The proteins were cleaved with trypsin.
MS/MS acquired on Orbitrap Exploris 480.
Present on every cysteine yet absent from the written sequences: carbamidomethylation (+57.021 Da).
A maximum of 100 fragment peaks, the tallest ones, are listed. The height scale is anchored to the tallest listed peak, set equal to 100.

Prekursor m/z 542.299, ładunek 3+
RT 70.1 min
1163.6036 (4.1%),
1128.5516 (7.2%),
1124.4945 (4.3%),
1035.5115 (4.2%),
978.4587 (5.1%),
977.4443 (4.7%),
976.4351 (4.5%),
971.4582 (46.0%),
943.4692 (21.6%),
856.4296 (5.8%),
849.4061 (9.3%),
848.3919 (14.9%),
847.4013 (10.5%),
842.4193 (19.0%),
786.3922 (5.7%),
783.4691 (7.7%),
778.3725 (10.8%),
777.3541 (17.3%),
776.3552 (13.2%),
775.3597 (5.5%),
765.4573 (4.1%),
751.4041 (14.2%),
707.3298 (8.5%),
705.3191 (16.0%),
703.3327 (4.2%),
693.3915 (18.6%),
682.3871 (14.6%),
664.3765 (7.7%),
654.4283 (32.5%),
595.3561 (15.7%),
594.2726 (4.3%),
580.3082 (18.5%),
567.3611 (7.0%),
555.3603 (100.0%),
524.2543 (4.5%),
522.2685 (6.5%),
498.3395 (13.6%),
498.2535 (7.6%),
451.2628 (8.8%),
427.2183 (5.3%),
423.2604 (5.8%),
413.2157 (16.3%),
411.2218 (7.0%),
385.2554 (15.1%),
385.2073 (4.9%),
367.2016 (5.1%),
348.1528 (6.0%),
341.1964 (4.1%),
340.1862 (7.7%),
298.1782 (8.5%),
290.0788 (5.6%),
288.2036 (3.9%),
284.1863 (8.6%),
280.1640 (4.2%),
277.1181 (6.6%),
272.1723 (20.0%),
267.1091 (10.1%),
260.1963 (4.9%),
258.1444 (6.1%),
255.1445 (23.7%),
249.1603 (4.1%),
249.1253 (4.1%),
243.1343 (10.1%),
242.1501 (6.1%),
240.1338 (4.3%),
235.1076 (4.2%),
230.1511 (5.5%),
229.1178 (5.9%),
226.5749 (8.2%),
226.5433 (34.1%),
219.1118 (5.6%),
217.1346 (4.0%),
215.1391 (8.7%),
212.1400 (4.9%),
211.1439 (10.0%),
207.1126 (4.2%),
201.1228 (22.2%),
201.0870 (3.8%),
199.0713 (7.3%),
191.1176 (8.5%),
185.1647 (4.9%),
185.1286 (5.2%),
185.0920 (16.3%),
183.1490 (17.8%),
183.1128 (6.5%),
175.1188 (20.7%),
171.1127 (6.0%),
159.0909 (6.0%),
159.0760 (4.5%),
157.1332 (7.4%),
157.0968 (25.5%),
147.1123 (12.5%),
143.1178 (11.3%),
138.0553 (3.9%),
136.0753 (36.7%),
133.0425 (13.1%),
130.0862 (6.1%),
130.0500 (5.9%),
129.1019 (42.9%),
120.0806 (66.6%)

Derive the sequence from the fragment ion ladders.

Precursor: m/z 542.299; charge: 3+; neutral mass: 1623.875 Da.

y series, C-terminal residue first, counted from water plus a proton (19.018):
y1 175.1188: +156.1010 = R
y2 272.1723: +97.0535 = P
y3 385.2554: +113.0831 = L/I
y4 498.3395: +113.0841 = L/I
y5 555.3603: +57.0208 = G
y6 654.4283: +99.0680 = V
y7 783.4691: +129.0408 = E
From the last y ion up to MH+: 841.41 = an unassigned stretch

Start at 1.007 (a proton) and follow the b series from the N-terminus:
b2 229.1178: +228.1105 = maybe D + L/I, or E + V, or M + P; order not shown
b 595.3561: +366.2383 = an unassigned stretch
b 682.3871: +87.0310 = S
b 842.4193: +160.0322 = C(+57.02)
b 971.4582: +129.0389 = E

The steps fix {228.1105}{366.2383}SCEVGLLPR, where a mass stands for residues that they leave open. Leu and Ile weigh the same, so both are written L.

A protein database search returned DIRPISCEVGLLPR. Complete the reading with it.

The gap of 228.1105 is DI, calculated 228.111.
The gap of 366.2383 is RPI, calculated 366.238.
Its calculated mass is 1623.877 Da, and the precursor gives 1623.875.

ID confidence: 99%
Identified fragments: [(133.0425, "immonium C(cam)"), (175.1188, "y1"), (201.1228, "a2"), (229.1178, "b2"), (255.1445, "y2-NH3"), (272.1723, "y2"), (298.1782, "b5++"), (385.2554, "y3"), (498.3395, "y4"), (555.3603, "y5"), (567.3611, "a5"), (595.3561, "b5"), (654.4283, "y6"), (664.3765, "b6-H2O"), (682.3871, "b6"), (765.4573, "y7-H2O"), (783.4691, "y7"), (842.4193, "b7"), (943.4692, "a8"), (971.4582, "b8")]
Probably co-isolated: SPLEAFEAAYEHEK, charge 3, m/z 540.92; its peaks: y1 147.1123, b2 185.0920, y3 413.2157, b4 427.2183, b5 498.2535, y5 705.3191, y6 776.3552, y8 976.4351